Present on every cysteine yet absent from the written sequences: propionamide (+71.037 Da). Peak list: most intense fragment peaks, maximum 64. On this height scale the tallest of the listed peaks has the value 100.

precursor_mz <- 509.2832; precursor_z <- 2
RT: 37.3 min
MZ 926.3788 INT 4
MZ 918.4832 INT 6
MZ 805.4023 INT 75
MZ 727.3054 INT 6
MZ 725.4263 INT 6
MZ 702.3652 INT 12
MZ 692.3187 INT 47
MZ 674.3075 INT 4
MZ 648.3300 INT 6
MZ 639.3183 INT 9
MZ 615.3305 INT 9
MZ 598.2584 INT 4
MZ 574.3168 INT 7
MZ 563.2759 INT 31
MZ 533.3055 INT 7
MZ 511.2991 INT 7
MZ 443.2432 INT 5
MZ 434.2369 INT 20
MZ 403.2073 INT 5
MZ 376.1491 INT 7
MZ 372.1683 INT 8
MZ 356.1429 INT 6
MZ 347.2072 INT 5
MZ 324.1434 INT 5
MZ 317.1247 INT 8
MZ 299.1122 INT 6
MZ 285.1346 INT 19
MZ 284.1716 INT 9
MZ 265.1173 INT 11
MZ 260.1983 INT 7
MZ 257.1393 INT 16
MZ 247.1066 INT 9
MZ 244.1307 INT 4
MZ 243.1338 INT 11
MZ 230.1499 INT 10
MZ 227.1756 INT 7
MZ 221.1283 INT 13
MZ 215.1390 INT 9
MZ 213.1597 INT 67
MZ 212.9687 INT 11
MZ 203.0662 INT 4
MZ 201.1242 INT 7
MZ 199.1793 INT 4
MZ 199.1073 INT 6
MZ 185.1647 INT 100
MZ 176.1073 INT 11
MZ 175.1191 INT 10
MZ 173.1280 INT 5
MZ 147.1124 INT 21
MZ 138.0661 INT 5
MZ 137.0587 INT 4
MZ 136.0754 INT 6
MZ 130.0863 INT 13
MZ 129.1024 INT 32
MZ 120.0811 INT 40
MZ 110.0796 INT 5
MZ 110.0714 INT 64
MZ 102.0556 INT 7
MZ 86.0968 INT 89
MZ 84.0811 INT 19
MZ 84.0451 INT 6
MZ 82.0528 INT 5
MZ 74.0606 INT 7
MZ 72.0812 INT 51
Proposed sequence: VLLEESTAR
Probability correct: 99%
Runners-up: -
Modifications: none
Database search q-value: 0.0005
Source protein: Ubiquitin-like protein 4A (UBL4A, Q3SZ34)
Location: 77-85
Protein's organism: Bos taurus
Order not shown by the fragments: T7-A8
Ions assigned: 175.12 [y(1)] | 347.21 [y(3)] | 434.24 [y(4)] | 563.28 [y(5)] | 692.32 [y(6)] | 805.40 [y(7)] | 403.21 [y(7)^2] | 918.48 [y(8)] | 213.16 [b(2)] | 674.31 [y(6)-H2O] | 185.16 [a(2)] | 199.18 [internal LL-CO] | 215.14 [internal LE-CO] | 227.18 [internal LL] | 243.13 [internal LE] | 72.08 [imm(V)] | 74.06 [imm(T)] | 84.05 [imm(E-H2O)] | 86.10 [imm(L/I)] | 102.06 [imm(E)]

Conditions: Organism of origin: Bos taurus. The sample: strain: German Holstein; material: kidney cortex and medulla; medium: total mixed ration, 15% crude protein. Proteins were proteolysed with trypsin. The spectra were recorded on Q Exactive HF.